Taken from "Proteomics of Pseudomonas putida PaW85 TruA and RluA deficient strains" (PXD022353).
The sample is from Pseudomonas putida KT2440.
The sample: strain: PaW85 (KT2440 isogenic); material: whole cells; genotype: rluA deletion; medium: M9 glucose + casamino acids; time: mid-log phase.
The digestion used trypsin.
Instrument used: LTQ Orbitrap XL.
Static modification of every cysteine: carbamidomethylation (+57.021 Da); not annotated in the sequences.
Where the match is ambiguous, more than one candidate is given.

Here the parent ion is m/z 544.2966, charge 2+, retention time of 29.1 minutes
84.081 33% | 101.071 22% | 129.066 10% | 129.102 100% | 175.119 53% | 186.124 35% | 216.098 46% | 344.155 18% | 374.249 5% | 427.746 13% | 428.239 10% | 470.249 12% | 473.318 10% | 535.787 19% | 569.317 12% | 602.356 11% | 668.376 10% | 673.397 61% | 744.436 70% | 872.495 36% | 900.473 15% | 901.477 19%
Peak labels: 84.08 = immonium K-NH3 | 101.07 = immonium Q | 175.12 = y1 | 216.10 = b2 | 344.16 = b3 | 374.25 = y3 | 427.75 = y8-H2O++ | 428.24 = y8-NH3++ | 473.32 = y4 | 535.79 = precursor-NH3++ | 602.36 = y5 | 673.40 = y6 | 744.44 = y7 | 872.50 = y8
ID: TNQAAEVAKR
Confidence: 99%
Runners-up: none
Modified residues: none; Formula: C44H78N16O16; Error: +0.4 ppm; Backbone bonds with an ion: 7 of 9; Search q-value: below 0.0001; Protein: Peptide chain release factor 3 (prfC, Q88PH8); Organism: Pseudomonas putida; Residues the ladder does not order: T1-N2, A8-K9